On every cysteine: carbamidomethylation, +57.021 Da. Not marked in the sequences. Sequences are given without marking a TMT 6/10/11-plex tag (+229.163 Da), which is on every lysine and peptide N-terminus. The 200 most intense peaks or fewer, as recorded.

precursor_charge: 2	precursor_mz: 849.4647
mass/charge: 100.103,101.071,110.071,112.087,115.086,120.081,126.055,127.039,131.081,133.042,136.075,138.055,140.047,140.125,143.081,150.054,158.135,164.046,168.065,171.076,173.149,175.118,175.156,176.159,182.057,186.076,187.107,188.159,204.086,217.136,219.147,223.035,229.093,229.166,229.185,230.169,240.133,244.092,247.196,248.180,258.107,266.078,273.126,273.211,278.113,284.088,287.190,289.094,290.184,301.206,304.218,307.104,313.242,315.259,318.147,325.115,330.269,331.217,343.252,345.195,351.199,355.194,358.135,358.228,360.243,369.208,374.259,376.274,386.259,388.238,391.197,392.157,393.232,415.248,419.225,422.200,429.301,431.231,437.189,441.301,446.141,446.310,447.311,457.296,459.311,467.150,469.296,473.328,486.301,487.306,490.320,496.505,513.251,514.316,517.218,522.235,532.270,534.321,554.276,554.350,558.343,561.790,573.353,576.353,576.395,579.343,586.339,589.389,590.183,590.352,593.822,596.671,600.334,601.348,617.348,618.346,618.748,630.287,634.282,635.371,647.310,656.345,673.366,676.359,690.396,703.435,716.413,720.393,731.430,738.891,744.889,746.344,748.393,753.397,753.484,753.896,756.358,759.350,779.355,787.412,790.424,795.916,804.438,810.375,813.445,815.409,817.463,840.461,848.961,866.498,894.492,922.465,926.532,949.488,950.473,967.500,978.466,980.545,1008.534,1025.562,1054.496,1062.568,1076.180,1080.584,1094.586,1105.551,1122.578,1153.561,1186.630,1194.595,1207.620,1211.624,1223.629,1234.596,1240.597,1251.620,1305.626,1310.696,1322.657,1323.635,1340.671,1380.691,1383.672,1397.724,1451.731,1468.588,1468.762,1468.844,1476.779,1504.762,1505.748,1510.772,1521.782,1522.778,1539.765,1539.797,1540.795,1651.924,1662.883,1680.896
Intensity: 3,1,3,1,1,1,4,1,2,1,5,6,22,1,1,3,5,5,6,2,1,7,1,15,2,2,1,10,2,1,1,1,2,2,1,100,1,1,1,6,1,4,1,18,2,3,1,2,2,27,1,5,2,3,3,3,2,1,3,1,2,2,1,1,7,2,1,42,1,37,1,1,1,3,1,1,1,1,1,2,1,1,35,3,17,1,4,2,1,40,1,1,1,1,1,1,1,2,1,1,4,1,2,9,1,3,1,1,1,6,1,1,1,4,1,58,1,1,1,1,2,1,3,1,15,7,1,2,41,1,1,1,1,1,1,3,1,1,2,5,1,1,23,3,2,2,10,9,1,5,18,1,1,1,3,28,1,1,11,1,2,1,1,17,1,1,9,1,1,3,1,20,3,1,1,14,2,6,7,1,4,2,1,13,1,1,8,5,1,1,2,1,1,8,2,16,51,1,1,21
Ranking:
* ASVMLYNNEAK, 0.99
Modified residues: only the fixed ones | Elemental formula: C69[13C]8H126N16[15N]2O22S | Calculated mass: 1696.9224 Da | Mass error: -4.4 ppm | Cleavages seen: 10 of 10 | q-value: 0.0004 | From protein: WH1 domain-containing protein (NEMVEDRAFT_v1g104827, A7S4T4) | Protein's organism: Nematostella vectensis | Neutral mass: 1696.915 Da
What each peak is: 376.27 y1; 447.31 y2; 576.35 y3; 690.40 y4; 804.44 y5; 967.50 y6; 1080.58 y7; 1211.62 y8; 1310.70 y9; 1397.72 y10; 301.21 b1; 388.24 b2; 487.31 b3; 618.35 b4; 731.43 b5; 894.49 b6; 1008.53 b7; 1122.58 b8; 1251.62 b9; 1322.66 b10; 429.30 y2-H2O; 558.34 y3-H2O; 673.37 y4-NH3; 787.41 y5-NH3; 949.49 y6-H2O; 950.47 y6-NH3; 1062.57 y7-H2O; 1194.60 y8-NH3; 1380.69 y10-NH3; 469.30 b3-H2O; 600.33 b4-H2O; 1105.55 b8-NH3; 1234.60 b9-NH3; 1305.63 b10-NH3; 273.21 a1; 360.24 a2; 459.31 a3; 590.35 a4; 703.44 a5; 866.50 a6; 980.55 a7; 1094.59 a8; 1223.63 a9; 840.46 precursor-H2O(2+); 187.11 SV internal; 229.09 NN internal; 244.09 NE internal; 278.11 YN internal; 318.15 SVM internal; 358.14 NNE internal; 391.20 LYN internal; 392.16 YNN internal; 431.23 SVML internal; 522.24 MLYN internal; 136.08 Imm-Y; 230.17 intact tag

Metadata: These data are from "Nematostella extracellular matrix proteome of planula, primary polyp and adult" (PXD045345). The sample under study is from Nematostella vectensis. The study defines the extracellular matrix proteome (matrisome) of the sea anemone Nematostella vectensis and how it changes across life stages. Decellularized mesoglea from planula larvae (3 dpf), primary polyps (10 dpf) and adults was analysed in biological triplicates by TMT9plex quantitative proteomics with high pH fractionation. Conditions of this sample: material: decellularized mesoglea (extracellular matrix). Proteins were digested with trypsin. Instrument: Q Exactive.